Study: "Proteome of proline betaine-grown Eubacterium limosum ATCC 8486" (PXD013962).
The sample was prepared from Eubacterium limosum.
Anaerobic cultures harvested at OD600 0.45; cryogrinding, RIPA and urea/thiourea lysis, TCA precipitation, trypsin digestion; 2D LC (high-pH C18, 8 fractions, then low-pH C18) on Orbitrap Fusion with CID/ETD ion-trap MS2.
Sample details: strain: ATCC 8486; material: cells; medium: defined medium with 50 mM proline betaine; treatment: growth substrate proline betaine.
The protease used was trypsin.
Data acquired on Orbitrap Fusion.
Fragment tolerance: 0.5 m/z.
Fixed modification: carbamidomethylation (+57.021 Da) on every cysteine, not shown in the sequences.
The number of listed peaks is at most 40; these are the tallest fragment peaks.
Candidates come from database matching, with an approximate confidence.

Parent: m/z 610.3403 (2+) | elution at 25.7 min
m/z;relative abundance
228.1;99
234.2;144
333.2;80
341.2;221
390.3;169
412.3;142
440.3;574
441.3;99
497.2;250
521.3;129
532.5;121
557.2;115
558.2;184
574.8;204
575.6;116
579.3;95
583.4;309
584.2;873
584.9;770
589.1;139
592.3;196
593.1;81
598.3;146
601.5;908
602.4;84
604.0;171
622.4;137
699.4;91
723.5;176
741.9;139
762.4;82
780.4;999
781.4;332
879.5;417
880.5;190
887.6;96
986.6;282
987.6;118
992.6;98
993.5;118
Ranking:
1) GGIIVGTTMGVSK, probability 99%
Elemental formula: C52H94N14O17S; Error: +1.5 ppm; Intensity explained: 62%; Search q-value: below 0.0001
Ions assigned: 234.2 -> y_2; 333.2 -> y_3; 390.3 -> y_4; 521.3 -> y_5; 622.4 -> y_6; 723.5 -> y_7; 780.4 -> y_8; 879.5 -> y_9; 992.6 -> y_10; 228.1 -> b_3; 341.2 -> b_4; 440.3 -> b_5; 598.3 -> b_7; 699.4 -> b_8; 887.6 -> b_10; 986.6 -> b_11; 762.4 -> y_8-H2O; 412.3 -> a_5; 497.2 -> b_6 or y_10++; 601.5 -> parent-H2O++; 441.3 -> b_5 M+1; 781.4 -> y_8 M+1; 880.5 -> y_9 M+1; 987.6 -> b_11 M+1